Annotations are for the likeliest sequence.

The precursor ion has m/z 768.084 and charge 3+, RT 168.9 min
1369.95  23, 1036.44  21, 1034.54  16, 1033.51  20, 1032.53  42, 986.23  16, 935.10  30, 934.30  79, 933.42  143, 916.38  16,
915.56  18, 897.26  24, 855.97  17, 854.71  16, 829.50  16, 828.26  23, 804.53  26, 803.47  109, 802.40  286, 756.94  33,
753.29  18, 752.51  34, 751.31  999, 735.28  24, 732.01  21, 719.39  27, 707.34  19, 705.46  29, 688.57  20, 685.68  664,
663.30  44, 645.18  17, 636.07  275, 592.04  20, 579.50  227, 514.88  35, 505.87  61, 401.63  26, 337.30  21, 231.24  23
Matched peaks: [(231.24, "y4²⁺"), (705.46, "y6 +IM"), (802.40, "y7 +P"), (401.63, "y7²⁺"), (933.42, "y8 +M"), (1032.53, "y9 +V"), (828.26, "b5"), (579.50, "b8²⁺ +SLE"), (636.07, "b9²⁺ +L"), (1369.95, "b10 +V"), (685.68, "b10²⁺"), (751.31, "b11²⁺ +M"), (803.47, "y7 M+1"), (934.30, "y8 M+1"), (1033.51, "y9 M+1")]
What it could be:
#1 (tmt)-LN(deam)QLESLELVMPIMQTGR 50%
#2 (tmt)-LNQ(deam)LESLELVMPIMQTGR 35%
Localization is not certain.
From protein: Clathrin heavy chain (PAPYR_10260, A0ABQ8U846); Measured neutral mass: 2301.230 Da

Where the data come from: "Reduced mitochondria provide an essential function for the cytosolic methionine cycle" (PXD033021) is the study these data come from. The sample material stems from Paratrimastix pyriformis. Conditions of this sample: material: cells; tmt channels: differential centrifugation subcellular fractions (LOPIT). The protease here was trypsin. Instrument = Orbitrap Fusion; fragmentation = CID. Expect fragment mass errors of up to 0.5 m/z.